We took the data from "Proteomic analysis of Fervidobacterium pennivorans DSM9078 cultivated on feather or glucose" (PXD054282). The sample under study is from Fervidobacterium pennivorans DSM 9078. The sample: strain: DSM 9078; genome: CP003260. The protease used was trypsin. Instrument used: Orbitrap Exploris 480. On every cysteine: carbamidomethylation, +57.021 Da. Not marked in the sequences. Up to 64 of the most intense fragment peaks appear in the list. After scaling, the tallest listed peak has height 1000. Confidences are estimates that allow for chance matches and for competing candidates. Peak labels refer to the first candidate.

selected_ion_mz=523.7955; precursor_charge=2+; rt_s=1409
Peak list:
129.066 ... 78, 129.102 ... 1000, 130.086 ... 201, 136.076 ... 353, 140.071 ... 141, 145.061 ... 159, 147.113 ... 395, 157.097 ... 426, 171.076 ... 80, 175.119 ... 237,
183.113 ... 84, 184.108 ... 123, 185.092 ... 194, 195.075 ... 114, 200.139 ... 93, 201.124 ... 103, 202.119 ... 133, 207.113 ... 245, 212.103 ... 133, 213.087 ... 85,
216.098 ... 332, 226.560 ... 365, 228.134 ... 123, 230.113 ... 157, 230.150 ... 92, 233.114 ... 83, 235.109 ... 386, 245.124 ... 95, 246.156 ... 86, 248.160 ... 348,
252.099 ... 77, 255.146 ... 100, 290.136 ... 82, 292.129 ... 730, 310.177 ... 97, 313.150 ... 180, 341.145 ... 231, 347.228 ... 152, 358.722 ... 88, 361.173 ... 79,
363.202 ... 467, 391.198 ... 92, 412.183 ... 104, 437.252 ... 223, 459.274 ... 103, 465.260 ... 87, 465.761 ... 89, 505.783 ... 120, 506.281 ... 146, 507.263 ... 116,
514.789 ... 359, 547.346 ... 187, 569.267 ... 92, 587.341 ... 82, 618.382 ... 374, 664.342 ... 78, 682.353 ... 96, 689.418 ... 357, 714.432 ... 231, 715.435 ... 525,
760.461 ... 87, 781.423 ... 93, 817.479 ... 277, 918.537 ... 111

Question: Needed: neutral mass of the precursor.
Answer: With 1.00728 as the proton mass, (m/z − 1.00728) × 2 = 1045.576 Da.

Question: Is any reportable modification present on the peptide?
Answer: No.

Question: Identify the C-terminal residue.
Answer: K = lysine.

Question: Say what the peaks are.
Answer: y1 +K 147.113, y2 +T 248.160, y3 +V 347.228, y5 +SI 547.346, y6 +A 618.382, y7 +A 689.418, y8 +A 760.461, y9 +G 817.479, b2 +QT 230.113, y1-H2O 129.102, y1-NH3 130.086, y2-H2O 230.150, b2-H2O 212.103, b2-NH3 213.087, b4-NH3 341.145, b5-NH3 412.183, b7-H2O 569.267, b8-H2O 682.353, b9-H2O 781.423, a2 202.119, precursor-H2O(2+) 514.789

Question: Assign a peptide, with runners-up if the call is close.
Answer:
#1 QTGAAASIVTK (prob. 0.99)

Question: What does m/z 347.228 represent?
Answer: m/z 347.228 is y3: the last 3 residues (VTK), charge 1+.

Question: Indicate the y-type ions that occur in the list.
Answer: y1, y2, y3, y5, y6, y7, y8 and y9.

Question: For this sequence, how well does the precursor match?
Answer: The deviation from the calculated m/z of 523.7957 is -0.3 ppm.